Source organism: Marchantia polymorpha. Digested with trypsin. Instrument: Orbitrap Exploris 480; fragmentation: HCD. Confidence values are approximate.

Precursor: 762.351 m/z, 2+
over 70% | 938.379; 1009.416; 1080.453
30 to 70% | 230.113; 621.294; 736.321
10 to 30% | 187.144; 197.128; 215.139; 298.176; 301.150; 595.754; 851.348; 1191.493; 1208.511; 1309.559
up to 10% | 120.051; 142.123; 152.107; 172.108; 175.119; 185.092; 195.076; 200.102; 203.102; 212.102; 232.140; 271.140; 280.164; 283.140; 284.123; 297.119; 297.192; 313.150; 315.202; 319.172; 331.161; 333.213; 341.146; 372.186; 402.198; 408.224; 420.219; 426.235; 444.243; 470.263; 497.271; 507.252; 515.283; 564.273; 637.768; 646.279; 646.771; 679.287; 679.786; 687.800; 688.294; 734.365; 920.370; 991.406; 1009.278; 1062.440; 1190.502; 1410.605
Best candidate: LTTQAASDDGGSTSGR - 99%
Modified residues: none | Formula: C58H98N20O28 | Theoretical neutral mass: 1522.6859 Da | Intensity explained: 90% | Backbone bonds with an ion: 15 of 15 | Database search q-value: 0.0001 | Taxon: Marchantia polymorpha
Fragment assignments: internal QA-CO (172.11); y1 (175.12); internal TT-H2O (185.09); a2 (187.14); b2-H2O (197.13); internal QA (200.10); internal TT (203.10); internal TQ-H2O (212.10); b2 (215.14); internal TQ (230.11); y2 (232.14); internal QAA (271.14); internal TQA-H2O (283.14); b3-H2O (298.18); internal TQA (301.15); internal TTQ-H2O (313.15); y3 (319.17); internal TTQ (331.16); internal TQAA (372.19); internal TTQA (402.20); y4 (420.22); b4-H2O (426.24); b4 (444.24); b5-H2O (497.27); y5 (507.25); b5 (515.28); y6 (564.27); y13-H2O++ (595.75); y7 (621.29); y14-H2O++ (646.28); y14-NH3++ (646.77); y8 (736.32); y9 (851.35); y10-H2O (920.37); y10 (938.38); y11-H2O (991.41); y11 (1009.42); y12-H2O (1062.44); y12 (1080.45); y13-H2O (1190.50); y13-NH3 (1191.49); y13 (1208.51); y14 (1309.56); y15 (1410.61)